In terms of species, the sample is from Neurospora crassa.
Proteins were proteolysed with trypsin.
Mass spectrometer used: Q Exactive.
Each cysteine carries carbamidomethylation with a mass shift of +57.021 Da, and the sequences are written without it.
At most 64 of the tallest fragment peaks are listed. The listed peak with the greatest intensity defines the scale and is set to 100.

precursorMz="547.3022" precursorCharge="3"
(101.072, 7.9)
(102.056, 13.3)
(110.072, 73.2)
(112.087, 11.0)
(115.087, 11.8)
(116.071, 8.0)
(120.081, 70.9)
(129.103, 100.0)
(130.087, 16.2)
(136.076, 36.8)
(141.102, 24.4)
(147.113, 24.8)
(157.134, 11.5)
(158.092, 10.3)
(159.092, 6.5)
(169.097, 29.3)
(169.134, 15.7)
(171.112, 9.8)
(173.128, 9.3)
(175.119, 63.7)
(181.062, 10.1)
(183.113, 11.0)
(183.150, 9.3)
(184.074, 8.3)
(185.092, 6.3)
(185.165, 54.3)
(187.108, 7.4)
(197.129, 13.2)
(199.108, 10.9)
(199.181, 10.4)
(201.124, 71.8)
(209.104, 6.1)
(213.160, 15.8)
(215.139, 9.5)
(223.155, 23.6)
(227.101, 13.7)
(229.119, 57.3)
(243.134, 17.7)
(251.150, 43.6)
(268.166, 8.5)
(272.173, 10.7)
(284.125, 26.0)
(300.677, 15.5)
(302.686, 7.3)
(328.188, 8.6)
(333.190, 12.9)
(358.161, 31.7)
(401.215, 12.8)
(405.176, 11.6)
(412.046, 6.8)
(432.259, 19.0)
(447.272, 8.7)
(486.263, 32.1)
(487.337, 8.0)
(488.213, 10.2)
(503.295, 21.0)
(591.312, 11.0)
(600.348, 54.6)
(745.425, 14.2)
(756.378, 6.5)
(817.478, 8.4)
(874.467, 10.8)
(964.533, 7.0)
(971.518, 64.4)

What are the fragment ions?
m/z 175.119: y1
m/z 487.337: y4
m/z 745.425: y6
m/z 874.467: y7
m/z 971.518: y8
m/z 486.263: y8(2+)
m/z 213.160: b2
m/z 328.188: b3
m/z 158.092: y1-NH3
m/z 591.312: y10-H2O(2+)
m/z 185.165: a2
m/z 358.161: int. DLE
m/z 102.056: E immonium
m/z 112.087: R-NH3 immonium

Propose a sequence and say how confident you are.
VLDLEVPEEELAKR (99%)

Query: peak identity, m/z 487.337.
Identity of m/z 487.337: y4 - the last 4 residues (LAKR), charge 1+.